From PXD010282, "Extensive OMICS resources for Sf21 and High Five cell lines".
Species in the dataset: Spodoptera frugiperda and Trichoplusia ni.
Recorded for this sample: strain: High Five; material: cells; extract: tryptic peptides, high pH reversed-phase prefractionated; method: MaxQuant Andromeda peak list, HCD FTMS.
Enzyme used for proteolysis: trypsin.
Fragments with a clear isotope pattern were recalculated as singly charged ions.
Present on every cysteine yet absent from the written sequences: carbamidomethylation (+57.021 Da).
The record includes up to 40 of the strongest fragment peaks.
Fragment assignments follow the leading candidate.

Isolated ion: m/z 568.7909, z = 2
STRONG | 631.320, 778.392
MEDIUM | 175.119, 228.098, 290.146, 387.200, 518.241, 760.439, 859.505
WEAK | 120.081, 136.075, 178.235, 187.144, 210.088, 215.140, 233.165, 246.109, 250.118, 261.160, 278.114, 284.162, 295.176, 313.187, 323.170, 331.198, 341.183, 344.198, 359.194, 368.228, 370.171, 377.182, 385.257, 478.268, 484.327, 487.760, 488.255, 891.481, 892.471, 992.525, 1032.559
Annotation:
| m/z | ion |
|---|---|
| 175.119 | y1 |
| 290.146 | y2 |
| 387.200 | y3 |
| 518.241 | y4 |
| 631.320 | y5 |
| 778.392 | y6 |
| 891.481 | y7 |
| 992.525 | y8 |
| 246.109 | b3 |
| 359.194 | b4 |
| 370.171 | y3-NH3 |
| 487.760 | y8-H2O(2+) |
| 228.098 | b3-H2O |
| 341.183 | b4-H2O |
| 488.255 | b5-H2O |
| 331.198 | a4 |
| 187.144 | TL-CO internal |
| 215.140 | TL internal |
| 233.165 | LF-CO internal |
| 261.160 | LF internal |
| 120.081 | Imm-F |
Sequences that fit: {"GSTLFLMPN(+0.98)R": "98%"}
Chemical formula: C50H81N13O15S
Explained intensity: 75%
Cleavages seen: 8 of 9
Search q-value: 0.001
Residues the ladder does not order: G1-S2